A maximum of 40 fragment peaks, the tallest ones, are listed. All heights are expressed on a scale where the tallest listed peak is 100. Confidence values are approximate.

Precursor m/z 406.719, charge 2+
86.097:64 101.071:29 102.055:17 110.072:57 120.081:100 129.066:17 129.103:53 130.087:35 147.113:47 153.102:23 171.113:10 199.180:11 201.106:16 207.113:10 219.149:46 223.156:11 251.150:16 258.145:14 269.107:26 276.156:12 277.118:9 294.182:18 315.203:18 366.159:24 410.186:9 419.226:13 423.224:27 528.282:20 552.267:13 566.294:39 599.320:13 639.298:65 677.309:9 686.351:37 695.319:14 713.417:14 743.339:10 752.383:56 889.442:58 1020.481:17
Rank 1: FVFSANK
Conf.: 0.95
Chemical formula: C39H57N9O10 | Monoisotopic mass: 811.4228 Da | Protein match: UDP-N-acetylglucosamine 1-carboxyvinyltransferase (murA, A0A0B7GSU2) | Order not fixed by the main ion series: F1-V2, S4-N6
Peak labels: imm(F) 120.081; y1-H2O 129.103; y1-NH3 130.087; y1 147.113; a2 219.149; y4 419.226; y5 566.294
Likely interfering peptide: TPMHLSEFEK (3+), giving y2 276.156; y3 423.224; y4 552.267; y5 639.298; y6 752.383; y7 889.442; y8 1020.481

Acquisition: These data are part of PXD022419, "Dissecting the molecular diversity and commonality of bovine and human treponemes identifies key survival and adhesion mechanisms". Sample details: organism: Treponema phagedenis; material: cell pellet. The digesting enzyme was trypsin. Instrument for these spectra: Q Exactive.